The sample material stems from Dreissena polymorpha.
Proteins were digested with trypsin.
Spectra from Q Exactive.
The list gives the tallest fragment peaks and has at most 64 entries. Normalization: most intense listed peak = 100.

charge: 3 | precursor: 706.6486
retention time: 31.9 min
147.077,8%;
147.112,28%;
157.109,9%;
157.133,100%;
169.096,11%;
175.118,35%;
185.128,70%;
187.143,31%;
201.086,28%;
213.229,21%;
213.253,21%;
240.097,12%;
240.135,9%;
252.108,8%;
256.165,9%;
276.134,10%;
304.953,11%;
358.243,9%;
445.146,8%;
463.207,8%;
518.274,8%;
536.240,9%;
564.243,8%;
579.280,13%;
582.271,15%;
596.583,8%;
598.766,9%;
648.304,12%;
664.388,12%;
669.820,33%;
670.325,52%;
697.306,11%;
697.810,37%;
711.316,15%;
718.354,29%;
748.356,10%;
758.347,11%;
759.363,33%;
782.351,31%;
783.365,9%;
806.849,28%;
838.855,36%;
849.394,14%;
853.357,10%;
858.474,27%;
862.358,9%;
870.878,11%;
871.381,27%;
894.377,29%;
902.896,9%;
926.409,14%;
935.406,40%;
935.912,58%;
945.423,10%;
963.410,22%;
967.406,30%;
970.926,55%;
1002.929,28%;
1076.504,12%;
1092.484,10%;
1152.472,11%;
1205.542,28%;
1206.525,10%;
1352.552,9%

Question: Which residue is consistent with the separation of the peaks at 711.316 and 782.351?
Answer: Observed difference: 71.035. Matching residue: alanine (A). Residue mass: 71.037.

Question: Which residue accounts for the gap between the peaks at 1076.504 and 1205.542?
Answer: The difference is 129.038, which corresponds to glutamate (E), residue mass 129.043.

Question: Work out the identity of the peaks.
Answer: 147.112 y1 +K; 582.271 y4 +C(+57.02)M(+15.99)K; 711.316 y5 +E; 782.351 y6 +A; 838.855 y13 2+; 902.896 y14 2+ +Q; 967.406 y15 2+ +E; 1002.929 y16 2+ +A; 185.128 b2 +LA; 1076.504 b9; 1205.542 b10 +E; 358.243 y3-CH4SO; 518.274 y4-CH4SO; 718.354 y6-CH4SO; 849.394 y7-CH4SO; 894.377 y14-NH3 2+; 935.406 y15-CH4SO 2+; 970.926 y16-CH4SO 2+; 157.133 a2; 564.243 ERYD internal; 935.912 y15-CH4SO 2+ iso1

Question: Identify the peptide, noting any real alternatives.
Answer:
#1 LAEQAERYDEMAEC(+57.02)M(+15.99)KK (99%)

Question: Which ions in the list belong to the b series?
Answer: b2, b9 and b10.

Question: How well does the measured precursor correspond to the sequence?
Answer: m/z calculated: 706.6482. Resulting error: +0.6 ppm.

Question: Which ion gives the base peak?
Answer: The ion a2 accounts for m/z 157.133: the first 2 residues (LA), charge 1+, minus CO.